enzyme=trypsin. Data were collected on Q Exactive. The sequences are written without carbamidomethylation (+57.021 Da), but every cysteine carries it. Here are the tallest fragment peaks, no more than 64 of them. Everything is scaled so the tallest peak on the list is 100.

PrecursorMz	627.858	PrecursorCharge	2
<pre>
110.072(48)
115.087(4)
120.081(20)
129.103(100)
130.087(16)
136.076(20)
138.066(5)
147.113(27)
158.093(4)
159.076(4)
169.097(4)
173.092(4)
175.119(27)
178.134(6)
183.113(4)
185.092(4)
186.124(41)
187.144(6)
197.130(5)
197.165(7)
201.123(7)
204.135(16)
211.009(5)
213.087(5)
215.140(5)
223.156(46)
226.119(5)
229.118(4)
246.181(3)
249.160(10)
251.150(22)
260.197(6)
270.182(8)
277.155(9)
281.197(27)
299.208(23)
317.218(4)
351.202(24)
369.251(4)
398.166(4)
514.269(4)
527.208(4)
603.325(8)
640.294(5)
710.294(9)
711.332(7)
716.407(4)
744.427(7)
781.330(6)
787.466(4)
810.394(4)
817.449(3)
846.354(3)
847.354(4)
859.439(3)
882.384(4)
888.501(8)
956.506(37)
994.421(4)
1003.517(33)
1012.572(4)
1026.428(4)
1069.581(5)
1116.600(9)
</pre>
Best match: GKLPDGQEIAVK (0.99)
Matched intensity: 40%
Measured neutral mass: 1253.701 Da
Fragment annotation: 129.103 y_1-H2O; 130.087 y_1-NH3; 147.113 y_1; 169.097 b_2-NH3; 186.124 b_2; 246.181 y_2; 281.197 b_3-H2O; 299.208 b_3; 317.218 y_3; 398.166 int(PDGQ); 527.208 int(PDGQE); 640.294 int(PDGQEI); 744.427 y_7; 956.506 y_9; 1069.581 y_10